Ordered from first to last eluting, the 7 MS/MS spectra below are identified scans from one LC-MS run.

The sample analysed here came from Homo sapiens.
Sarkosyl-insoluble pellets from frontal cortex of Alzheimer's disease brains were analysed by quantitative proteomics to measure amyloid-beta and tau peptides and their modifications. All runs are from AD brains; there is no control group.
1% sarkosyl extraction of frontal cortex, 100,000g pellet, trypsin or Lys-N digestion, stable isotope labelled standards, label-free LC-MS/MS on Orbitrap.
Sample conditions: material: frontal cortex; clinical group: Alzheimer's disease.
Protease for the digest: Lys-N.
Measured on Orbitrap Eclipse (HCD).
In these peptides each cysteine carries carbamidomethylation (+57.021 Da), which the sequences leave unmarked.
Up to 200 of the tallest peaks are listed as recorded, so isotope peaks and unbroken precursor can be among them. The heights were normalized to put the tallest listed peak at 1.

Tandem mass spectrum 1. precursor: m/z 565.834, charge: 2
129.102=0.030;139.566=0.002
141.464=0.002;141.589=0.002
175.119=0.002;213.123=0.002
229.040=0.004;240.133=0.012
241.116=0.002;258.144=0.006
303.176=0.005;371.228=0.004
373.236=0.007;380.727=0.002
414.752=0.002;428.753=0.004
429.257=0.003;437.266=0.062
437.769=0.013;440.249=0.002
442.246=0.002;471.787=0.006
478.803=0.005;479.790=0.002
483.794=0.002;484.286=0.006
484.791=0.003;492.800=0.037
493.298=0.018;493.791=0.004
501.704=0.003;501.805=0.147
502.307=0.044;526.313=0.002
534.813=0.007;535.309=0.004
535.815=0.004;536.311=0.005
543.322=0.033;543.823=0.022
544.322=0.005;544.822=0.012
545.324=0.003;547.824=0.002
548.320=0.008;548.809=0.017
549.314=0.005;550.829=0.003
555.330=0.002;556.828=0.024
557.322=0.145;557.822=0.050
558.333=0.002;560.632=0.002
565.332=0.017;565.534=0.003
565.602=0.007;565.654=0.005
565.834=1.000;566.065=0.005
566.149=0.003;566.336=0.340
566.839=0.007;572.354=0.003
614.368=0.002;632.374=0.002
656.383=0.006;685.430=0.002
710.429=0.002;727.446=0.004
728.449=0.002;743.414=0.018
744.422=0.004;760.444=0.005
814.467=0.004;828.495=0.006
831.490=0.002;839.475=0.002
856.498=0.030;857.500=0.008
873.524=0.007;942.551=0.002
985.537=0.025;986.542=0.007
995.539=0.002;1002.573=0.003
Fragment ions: 303.176 y2 +RQ, 572.354 y4 +LR, 760.444 y6 +ST, 380.727 y6++, 873.524 y7 +L, 437.266 y7++, 1002.573 y8 +E, 258.144 b2 +KE, 371.228 b3 +L, 828.495 b7, 414.752 b7++, 492.800 b8++ +R, 442.246 y3-NH3, 555.330 y4-NH3, 656.383 y5-NH3, 743.414 y6-NH3, 856.498 y7-NH3, 428.753 y7-NH3++, 985.537 y8-NH3, 240.133 b2-H2O, 241.116 b2-NH3, 440.249 b4-H2O, 483.794 b8-H2O++, 484.286 b8-NH3++, 556.828 precursor-H2O++, 557.322 precursor-NH3++, 565.834 precursor++, 429.257 y7-NH3++ M+1, 437.769 y7++ M+1, 484.791 b8-NH3++ M+1, 493.298 b8++ M+1, 557.822 precursor-NH3++ M+1, 566.336 precursor++ M+1, 566.839 precursor++ M+2, 744.422 y6-NH3 M+1, 857.500 y7-NH3 M+1, 986.542 y8-NH3 M+1
Assignment: KELSTLRRQ (very high)
Calculated monoisotopic mass: 1129.6568 Da; Source protein: Spectrin alpha chain, non-erythrocytic 1 (SPTAN1, Q13813)

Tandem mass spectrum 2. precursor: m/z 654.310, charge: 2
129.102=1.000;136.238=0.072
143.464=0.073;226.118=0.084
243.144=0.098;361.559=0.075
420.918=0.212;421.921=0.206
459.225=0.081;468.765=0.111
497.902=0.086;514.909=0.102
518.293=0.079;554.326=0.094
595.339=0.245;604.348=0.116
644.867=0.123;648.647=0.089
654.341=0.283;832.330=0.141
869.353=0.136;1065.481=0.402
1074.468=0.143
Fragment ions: 869.353 y7, 1065.481 y9 +PV, 243.144 b2 +KN, 1074.468 b9, 226.118 b2-NH3, 459.225 int. PVFD
Assignment: KNPVFDDEEKS (high)
Calculated monoisotopic mass: 1306.6041 Da; Source protein: ADP-ribosylation factor-binding protein GGA3 (GGA3, Q9NZ52)

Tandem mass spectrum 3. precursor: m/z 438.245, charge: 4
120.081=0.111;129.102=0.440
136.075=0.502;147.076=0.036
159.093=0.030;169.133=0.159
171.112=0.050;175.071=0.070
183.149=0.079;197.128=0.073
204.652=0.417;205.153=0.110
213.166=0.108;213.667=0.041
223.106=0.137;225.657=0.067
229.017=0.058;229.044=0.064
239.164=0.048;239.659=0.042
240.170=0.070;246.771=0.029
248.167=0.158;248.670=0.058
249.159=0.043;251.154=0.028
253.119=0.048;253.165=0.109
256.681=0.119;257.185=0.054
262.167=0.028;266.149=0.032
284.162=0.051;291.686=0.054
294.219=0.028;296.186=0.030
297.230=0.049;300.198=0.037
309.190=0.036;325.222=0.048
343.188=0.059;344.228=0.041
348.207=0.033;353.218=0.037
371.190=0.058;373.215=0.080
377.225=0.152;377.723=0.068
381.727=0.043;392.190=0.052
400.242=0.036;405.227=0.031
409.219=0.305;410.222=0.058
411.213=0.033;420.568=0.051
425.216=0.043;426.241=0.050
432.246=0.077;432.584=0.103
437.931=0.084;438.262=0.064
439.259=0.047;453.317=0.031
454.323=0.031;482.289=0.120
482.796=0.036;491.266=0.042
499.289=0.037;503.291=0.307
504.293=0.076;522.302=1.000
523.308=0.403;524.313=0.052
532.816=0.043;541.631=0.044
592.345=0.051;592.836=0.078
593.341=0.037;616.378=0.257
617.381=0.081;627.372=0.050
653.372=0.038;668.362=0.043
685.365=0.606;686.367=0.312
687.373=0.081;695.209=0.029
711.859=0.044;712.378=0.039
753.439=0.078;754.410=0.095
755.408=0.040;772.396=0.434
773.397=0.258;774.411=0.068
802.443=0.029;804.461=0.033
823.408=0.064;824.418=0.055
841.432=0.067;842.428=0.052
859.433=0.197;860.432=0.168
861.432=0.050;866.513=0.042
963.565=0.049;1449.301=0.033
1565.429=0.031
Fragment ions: 503.291 y5, 616.378 y6 +I, 753.439 y7 +H, 377.225 y7++, 866.513 y8 +L, 963.565 y9 +P, 482.289 y9++, 532.816 y10++ +T, 711.859 y13++ +DDQ, 171.112 y2-H2O, 802.443 y15-H2O++, 426.241 b4-NH3, 377.723 y7++ M+1, 504.293 y5 M+1, 617.381 y6 M+1
Assignment: KAKDDQTPLHISARLG (high)
Calculated monoisotopic mass: 1748.9533 Da; Source protein: Ankyrin-3 (ANK3, Q12955)
Probably mixed in: KKPVSSYLRFS [z=3] - 253.119 y2, 409.219 y3, 453.317 b4, 522.302 y4, 685.365 y5, 772.396 y6, 859.433 y7

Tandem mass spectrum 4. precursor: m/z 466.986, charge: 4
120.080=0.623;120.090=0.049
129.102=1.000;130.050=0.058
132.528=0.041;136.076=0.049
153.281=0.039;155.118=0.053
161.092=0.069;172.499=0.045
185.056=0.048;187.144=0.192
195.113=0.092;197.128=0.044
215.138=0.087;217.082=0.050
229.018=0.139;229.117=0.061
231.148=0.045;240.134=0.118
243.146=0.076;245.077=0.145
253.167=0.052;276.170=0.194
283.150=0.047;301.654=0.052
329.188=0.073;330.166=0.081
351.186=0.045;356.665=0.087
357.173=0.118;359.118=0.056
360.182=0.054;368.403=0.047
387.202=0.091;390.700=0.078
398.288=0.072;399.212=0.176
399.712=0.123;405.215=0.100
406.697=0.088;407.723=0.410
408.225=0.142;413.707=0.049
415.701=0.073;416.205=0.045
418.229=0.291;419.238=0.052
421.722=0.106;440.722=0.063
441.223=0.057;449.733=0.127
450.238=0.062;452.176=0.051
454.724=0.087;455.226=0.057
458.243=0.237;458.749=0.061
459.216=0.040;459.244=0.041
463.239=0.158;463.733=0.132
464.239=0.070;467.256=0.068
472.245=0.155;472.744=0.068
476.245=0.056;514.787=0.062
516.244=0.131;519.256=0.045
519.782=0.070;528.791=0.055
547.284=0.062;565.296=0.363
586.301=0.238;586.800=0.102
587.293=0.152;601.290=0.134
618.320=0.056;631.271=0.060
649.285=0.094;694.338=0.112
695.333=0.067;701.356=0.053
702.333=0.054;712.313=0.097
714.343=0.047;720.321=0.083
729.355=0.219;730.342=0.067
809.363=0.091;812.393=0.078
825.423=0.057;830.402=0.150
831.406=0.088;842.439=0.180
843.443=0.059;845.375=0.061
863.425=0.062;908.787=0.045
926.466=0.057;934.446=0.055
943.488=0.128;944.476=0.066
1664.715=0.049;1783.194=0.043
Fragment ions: 161.092 y2 +AA, 418.229 y4 +KE, 565.296 y5 +F, 283.150 y5++, 694.338 y6 +E, 809.363 y7 +D, 243.146 b2 +KN, 601.290 b5 +KDD, 729.355 b6 +Q, 842.439 b7 +I, 421.722 b7++, 943.488 b8 +T, 472.245 b8++, 528.791 b9++ +L, 586.301 b10++ +D, 547.284 y5-H2O, 712.313 b6-NH3, 356.665 b6-NH3++, 825.423 b7-NH3, 926.466 b8-NH3, 463.239 b8-H2O++, 463.733 b8-NH3++, 519.782 b9-H2O++, 701.356 a6, 330.166 int. TLD, 359.118 int. DDQ, 387.202 int. EFK-H2O, 405.215 int. EFK, 120.080 imm(F), 464.239 b8-NH3++ M+1, 472.744 b8++ M+1, 586.800 b10++ M+1, 843.443 b7 M+1
Assignment: KNKDDQITLDEFKEAA (very high)
Calculated monoisotopic mass: 1863.9214 Da; Source protein: Visinin-like protein 1 (VSNL1, P62760)

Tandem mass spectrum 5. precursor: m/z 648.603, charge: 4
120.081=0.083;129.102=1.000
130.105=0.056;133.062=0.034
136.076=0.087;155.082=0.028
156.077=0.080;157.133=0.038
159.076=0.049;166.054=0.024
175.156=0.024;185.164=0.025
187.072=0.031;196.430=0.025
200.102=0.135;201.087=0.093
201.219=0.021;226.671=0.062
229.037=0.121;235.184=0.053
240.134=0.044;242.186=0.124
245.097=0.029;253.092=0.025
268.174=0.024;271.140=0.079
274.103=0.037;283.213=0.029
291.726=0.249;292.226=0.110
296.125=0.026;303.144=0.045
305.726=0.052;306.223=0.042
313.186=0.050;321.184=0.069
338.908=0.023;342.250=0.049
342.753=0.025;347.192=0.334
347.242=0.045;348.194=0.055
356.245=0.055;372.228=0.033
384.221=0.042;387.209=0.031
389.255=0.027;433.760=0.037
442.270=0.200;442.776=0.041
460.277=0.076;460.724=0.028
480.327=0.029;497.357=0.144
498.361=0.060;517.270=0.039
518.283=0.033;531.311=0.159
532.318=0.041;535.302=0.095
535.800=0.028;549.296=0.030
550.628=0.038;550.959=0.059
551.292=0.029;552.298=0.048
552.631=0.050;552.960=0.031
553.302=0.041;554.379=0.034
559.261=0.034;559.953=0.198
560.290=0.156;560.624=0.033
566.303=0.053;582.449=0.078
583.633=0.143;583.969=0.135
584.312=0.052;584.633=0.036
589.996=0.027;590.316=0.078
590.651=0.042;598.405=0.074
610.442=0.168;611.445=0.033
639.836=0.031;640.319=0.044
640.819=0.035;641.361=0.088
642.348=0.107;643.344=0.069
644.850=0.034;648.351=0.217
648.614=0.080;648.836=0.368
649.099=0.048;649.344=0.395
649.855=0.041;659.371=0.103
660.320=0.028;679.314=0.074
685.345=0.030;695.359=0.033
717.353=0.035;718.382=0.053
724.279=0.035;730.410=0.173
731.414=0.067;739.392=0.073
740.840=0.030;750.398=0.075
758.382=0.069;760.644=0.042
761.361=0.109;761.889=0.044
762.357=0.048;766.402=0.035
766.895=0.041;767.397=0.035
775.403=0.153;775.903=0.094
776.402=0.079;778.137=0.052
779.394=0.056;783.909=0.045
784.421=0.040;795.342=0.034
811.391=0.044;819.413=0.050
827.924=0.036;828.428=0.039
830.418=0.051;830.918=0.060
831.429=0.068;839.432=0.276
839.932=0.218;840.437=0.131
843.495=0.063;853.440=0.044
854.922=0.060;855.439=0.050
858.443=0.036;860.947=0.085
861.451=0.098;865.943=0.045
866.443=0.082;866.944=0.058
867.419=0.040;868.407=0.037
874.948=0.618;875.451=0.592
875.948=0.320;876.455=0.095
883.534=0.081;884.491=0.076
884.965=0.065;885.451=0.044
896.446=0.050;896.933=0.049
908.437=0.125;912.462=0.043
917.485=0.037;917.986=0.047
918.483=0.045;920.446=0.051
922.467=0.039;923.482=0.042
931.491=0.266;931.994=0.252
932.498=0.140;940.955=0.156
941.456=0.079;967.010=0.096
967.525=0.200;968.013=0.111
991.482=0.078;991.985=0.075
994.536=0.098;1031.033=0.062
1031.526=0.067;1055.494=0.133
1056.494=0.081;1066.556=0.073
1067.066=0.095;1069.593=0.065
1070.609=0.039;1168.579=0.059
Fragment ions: 347.192 y3 +KEA, 460.277 y4 +I, 531.311 y5 +A, 659.371 y6 +Q, 730.410 y7 +A, 843.495 y8 +L, 761.889 y14++, 819.413 y15++ +D, 854.922 y16++ +A, 940.955 y18++ +GD, 991.482 y19++ +T, 497.357 b4, 610.442 b5 +I, 305.726 b5++, 356.245 b6++ +T, 883.534 b8 +GD, 442.270 b8++, 1069.593 b10 +AD, 535.302 b10++, 775.403 b14++, 517.270 b14+++, 839.432 b15++ +Q, 559.953 b15+++, 874.948 b16++ +A, 583.633 b16+++, 931.491 b17++ +L, 967.010 b18++ +A, 1031.033 b19++ +Q, 1066.556 b20++ +A, 201.087 y2-H2O, 641.361 y6-H2O, 642.348 y6-NH3, 321.184 y6-H2O++, 268.174 b2-NH3, 480.327 b4-NH3, 347.242 b6-H2O++, 433.760 b8-NH3++, 766.402 b14-H2O++, 766.895 b14-NH3++, 830.418 b15-H2O++, 830.918 b15-NH3++, 865.943 b16-H2O++, 866.443 b16-NH3++, 159.076 int. TG, 187.072 int. DA, 200.102 int. QA, 242.186 int. IK, 253.092 int. DH, 271.140 int. AQA, 274.103 int. TGD, 313.186 int. QAL, 384.221 int. QALA, 348.194 y3 M+1, 442.776 b8++ M+1, 498.361 b4 M+1, 532.318 y5 M+1, 535.800 b10++ M+1, 560.290 b15+++ M+1, 560.624 b15+++ M+2, 583.969 b16+++ M+1, 611.445 b5 M+1, 731.414 y7 M+1, 767.397 b14-NH3++ M+1, 775.903 b14++ M+1, 776.402 b14++ M+2, 839.932 b15++ M+1, 840.437 b15++ M+2, 866.944 b16-NH3++ M+1, 875.451 b16++ M+1, 875.948 b16++ M+2, 876.455 b16++ M+3, 931.994 b17++ M+1, 932.498 b17++ M+2, 941.456 y18++ M+1, 991.985 y19++ M+1, 1031.526 b19++ M+1, 1067.066 b20++ M+1
Assignment: KRIVITGDADIDHDQALAQAIKEA (high)
Calculated monoisotopic mass: 2590.3715 Da; Source protein: Band 4.1-like protein 3 (EPB41L3, Q9Y2J2)

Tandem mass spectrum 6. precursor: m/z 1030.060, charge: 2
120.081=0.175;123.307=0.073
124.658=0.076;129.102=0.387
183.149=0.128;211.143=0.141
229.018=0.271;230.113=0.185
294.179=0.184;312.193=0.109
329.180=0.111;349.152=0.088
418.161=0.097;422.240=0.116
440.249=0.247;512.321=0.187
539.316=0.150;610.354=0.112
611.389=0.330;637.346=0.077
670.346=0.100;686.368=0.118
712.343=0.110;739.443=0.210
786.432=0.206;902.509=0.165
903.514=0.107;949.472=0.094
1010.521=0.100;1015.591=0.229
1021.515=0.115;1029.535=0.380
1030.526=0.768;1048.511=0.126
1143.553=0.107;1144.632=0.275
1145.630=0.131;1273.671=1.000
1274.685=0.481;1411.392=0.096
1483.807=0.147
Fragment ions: 786.432 y8, 512.321 b5, 611.389 b6 +V, 739.443 b7 +Q, 902.509 b8 +Y, 1015.591 b9 +L, 1144.632 b10 +E, 1273.671 b11 +E, 637.346 b11++, 1483.807 b13 +PL, 230.113 y3-H2O, 329.180 y4-H2O, 183.149 int. PL-CO, 211.143 int. PL, 294.179 int. PLT-H2O, 312.193 int. PLT, 440.249 int. PLTQ, 539.316 int. PLTQV, 610.354 int. PLTQVA, 903.514 b8 M+1, 1145.630 b10 M+1, 1274.685 b11 M+1
Assignment: KAQALVQYLEEPLTQVAAS (high)
Calculated monoisotopic mass: 2058.0997 Da; Source protein: Ragulator complex protein LAMTOR2 (LAMTOR2, Q9Y2Q5)

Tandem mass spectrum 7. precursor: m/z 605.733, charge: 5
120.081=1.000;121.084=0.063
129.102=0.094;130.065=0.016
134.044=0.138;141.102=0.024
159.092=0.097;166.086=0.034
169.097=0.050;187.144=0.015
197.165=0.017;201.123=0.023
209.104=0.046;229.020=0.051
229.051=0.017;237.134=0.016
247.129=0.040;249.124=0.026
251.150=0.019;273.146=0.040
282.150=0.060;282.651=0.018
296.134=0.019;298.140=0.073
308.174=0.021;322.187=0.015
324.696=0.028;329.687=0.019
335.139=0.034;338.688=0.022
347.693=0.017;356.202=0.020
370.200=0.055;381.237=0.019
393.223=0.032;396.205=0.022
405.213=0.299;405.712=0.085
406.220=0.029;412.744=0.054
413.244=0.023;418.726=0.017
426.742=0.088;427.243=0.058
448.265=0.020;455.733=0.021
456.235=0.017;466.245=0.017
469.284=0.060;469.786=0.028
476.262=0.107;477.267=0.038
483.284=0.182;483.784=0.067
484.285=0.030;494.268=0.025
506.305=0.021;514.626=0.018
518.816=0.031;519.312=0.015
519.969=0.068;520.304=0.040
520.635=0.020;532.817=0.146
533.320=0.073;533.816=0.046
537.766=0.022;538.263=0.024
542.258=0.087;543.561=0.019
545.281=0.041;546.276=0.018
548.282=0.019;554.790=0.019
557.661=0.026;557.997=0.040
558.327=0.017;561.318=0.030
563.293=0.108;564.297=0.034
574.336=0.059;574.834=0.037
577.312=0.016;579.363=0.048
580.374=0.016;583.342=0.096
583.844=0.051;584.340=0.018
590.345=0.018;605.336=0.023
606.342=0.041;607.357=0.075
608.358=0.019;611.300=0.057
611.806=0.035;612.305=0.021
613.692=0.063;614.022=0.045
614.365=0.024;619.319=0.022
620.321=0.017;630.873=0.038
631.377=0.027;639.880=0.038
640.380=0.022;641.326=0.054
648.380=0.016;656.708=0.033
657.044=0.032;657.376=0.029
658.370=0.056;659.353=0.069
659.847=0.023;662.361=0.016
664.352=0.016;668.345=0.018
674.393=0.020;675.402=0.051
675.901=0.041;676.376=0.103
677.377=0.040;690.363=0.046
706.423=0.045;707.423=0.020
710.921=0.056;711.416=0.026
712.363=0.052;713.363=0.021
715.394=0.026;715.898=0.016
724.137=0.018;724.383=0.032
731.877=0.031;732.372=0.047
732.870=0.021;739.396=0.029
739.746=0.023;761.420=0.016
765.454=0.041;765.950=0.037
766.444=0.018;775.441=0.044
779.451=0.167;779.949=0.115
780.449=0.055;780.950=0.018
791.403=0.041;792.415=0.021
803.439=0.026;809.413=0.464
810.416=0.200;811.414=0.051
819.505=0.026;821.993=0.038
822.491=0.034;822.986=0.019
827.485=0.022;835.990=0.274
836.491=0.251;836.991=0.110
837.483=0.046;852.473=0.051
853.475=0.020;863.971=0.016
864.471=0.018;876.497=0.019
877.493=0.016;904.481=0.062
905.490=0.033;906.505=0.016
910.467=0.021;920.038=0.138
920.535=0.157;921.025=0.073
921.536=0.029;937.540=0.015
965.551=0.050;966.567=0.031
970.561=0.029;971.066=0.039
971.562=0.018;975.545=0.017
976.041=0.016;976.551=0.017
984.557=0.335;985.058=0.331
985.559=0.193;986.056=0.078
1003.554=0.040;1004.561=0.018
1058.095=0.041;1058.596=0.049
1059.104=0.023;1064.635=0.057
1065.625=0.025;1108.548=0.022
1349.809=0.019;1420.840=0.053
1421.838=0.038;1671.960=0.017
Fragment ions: 134.044 y1 +D, 247.129 y2 +L, 542.258 y5 +HAS, 641.326 y6 +V, 712.363 y7 +A, 809.413 y8 +P, 405.213 y8++, 910.467 y9 +T, 455.733 y9++, 579.363 b5, 739.396 b6 +C, 370.200 b6++, 852.473 b7 +L, 426.742 b7++, 965.551 b8 +L, 483.284 b8++, 1064.635 b9 +V, 532.817 b9++, 583.342 b10++ +T, 639.880 b11++ +L, 1349.809 b12 +A, 675.402 b12++, 1420.840 b13 +A, 710.921 b13++, 779.451 b14++ +H, 519.969 b14+++, 835.990 b15++ +L, 557.661 b15+++, 920.038 b17++ +PA, 613.692 b17+++, 984.557 b18++ +E, 656.708 b18+++, 1058.095 b19++ +F, 791.403 y8-H2O, 396.205 y8-H2O++, 574.336 b10-H2O++, 630.873 b11-H2O++, 827.485 b15-NH3++, 975.545 b18-H2O++, 141.102 int. PA-CO, 169.097 int. PA, 201.123 int. LS, 209.104 int. AH, 237.134 int. VH, 249.124 int. FT, 251.150 int. HL, 296.134 int. HAS, 298.140 int. PAE, 308.174 int. AVH, 322.187 int. AHL, 393.223 int. LAAH, 476.262 int. PAVHA, 563.293 int. PAVHAS, 120.081 imm(F), 121.084 imm(F) M+1, 405.712 y8++ M+1, 427.243 b7++ M+1, 456.235 y9++ M+1, 477.267 int. PAVHA M+1, 483.784 b8++ M+1, 484.285 b8++ M+2, 520.304 b14+++ M+1, 520.635 b14+++ M+2, 533.320 b9++ M+1, 557.997 b15+++ M+1, 558.327 b15+++ M+2, 564.297 int. PAVHAS M+1, 574.834 b10-H2O++ M+1, 583.844 b10++ M+1, 614.022 b17+++ M+1, 631.377 b11-H2O++ M+1, 640.380 b11++ M+1, 657.044 b18+++ M+1, 657.376 b18+++ M+2, 675.901 b12++ M+1, 711.416 b13++ M+1, 713.363 y7 M+1, 779.949 b14++ M+1, 780.449 b14++ M+2, 780.950 b14++ M+3, 810.416 y8 M+1, 811.414 y8 M+2, 836.491 b15++ M+1, 836.991 b15++ M+2, 853.475 b7 M+1, 920.535 b17++ M+1, 976.041 b18-H2O++ M+1, 985.058 b18++ M+1, 985.559 b18++ M+2, 986.056 b18++ M+3, 1058.596 b19++ M+1, 1059.104 b19++ M+2, 1421.838 b13 M+1
Assignment: KLLSHCLLVTLAAHLPAEFTPAVHASLD (very high)
Calculated monoisotopic mass: 3023.6266 Da; Source protein: Hemoglobin subunit alpha (HBA1, P69905)